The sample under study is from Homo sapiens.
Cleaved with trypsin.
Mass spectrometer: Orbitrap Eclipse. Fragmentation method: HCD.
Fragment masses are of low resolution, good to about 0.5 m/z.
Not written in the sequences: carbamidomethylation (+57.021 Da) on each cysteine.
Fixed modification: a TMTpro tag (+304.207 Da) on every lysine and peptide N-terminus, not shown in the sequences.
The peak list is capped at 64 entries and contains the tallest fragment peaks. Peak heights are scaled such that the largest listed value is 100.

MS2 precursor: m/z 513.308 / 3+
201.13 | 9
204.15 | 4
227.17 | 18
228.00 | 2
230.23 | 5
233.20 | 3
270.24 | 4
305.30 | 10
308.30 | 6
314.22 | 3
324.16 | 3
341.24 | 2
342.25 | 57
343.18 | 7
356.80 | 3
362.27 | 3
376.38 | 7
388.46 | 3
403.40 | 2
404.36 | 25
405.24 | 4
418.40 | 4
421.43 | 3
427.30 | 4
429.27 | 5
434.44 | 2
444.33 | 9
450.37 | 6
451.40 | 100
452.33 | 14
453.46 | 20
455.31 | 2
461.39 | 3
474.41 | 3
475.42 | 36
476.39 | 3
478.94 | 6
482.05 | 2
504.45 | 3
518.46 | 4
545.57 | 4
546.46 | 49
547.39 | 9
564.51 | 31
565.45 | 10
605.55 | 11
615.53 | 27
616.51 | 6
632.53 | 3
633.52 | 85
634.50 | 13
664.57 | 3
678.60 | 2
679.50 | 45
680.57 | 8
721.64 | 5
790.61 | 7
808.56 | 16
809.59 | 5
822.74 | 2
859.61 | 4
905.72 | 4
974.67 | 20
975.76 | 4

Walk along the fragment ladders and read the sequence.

Given a precursor m/z of 513.308 and a charge of 3+, the neutral mass equals 1536.902 Da.

Take water plus a proton (19.018) as the start and read the y series from the C-terminus:
y1 451.40: +432.38 = K(+304.21)
y2 564.51: +113.11 = L/I
y3 679.50: +114.99 = D
y4 808.56: +129.06 = E
y5 905.72: +97.16 = P
Step from the last y ion to MH+: 632.19 = an unresolved gap

b-ion series, N-terminus onward, starting at 1.007 (a proton):
b1 404.36: +403.35 = V with the terminal +304.21
b2 475.42: +71.06 = A
b3 546.46: +71.04 = A
b4 633.52: +87.06 = S
b6 859.61: +226.09 = a gap consistent with E + P, or L/I + L/I
From the last b ion up to MH+ less water: 660.29 = an unresolved gap

Sequence matched: VAASPEDIK (theoretical mass 1536.901 Da). The ladders do not distinguish L from I.

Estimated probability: 0.99
Identified fragments: 451.40 [y1], 564.51 [y2], 679.50 [y3], 808.56 [y4], 905.72 [y5], 453.46 [y5^2], 404.36 [b1], 475.42 [b2], 546.46 [b3], 633.52 [b4], 859.61 [b6], 444.33 [y5-18^2], 615.53 [b4-18], 376.38 [a1], 518.46 [a3], 974.67 [b7 or y6-18], 405.24 [b1 iso1], 452.33 [y1 iso1], 476.39 [b2 iso1], 547.39 [b3 iso1], 565.45 [y2 iso1], 616.51 [b4-18 iso1], 634.50 [b4 iso1], 680.57 [y3 iso1], 809.59 [y4 iso1]